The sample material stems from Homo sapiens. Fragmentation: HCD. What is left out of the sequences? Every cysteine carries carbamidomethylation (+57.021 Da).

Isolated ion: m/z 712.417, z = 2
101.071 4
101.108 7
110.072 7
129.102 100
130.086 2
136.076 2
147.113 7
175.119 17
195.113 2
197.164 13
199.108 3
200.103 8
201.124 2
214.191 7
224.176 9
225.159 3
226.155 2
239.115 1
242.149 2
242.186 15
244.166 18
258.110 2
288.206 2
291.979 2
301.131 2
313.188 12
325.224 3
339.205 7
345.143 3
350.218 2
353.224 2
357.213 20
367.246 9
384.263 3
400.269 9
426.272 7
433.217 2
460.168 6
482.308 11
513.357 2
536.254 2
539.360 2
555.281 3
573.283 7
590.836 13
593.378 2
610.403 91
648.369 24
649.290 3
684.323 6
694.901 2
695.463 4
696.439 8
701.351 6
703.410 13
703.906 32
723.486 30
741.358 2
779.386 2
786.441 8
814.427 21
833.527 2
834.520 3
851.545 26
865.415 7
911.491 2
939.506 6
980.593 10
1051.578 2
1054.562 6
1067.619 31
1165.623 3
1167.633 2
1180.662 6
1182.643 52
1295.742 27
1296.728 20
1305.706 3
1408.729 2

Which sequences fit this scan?
KLDSEQLPLRPK
Assignment confidence: very strong

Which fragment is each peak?
Q immonium 101.071
a1 101.108
y1-H2O 129.102
y1-NH3 130.086
y1 147.113
a2 214.191
b2-H2O 224.176
b2-NH3 225.159
y2-H2O 226.155
int. QL 242.149
b2 242.186
y2 244.166
int. EQ 258.110
b3-H2O 339.205
b3 357.213
int. PLR 367.246
y3 400.269
y7++ 426.272
int. DSEQ 460.168
y4 513.357
b5-H2O 555.281
b5 573.283
b10++ 590.836
y5-NH3 593.378
y5 610.403
y11++ 648.369
b6-NH3 684.323
b6 701.351
parent-H2O++ 703.410
parent-NH3++ 703.906
y6 723.486
b7 814.427
y7-NH3 834.520
y7 851.545
b8 911.491
y8 980.593
y9 1067.619
y10-NH3 1165.623
b10 1180.662
y10 1182.643
y11 1295.742

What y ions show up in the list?
y1, y2, y3, y4, y5, y6, y7, y8, y9, y10 and y11.

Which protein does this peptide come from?
CD2-associated protein (CD2AP, Q9Y5K6), residues 446 to 457.

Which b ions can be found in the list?
b2, b3, b5, b6, b7, b8 and b10.

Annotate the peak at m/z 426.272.
m/z 426.272, ion y7++, the last 7 residues (QLPLRPK), charge 2+.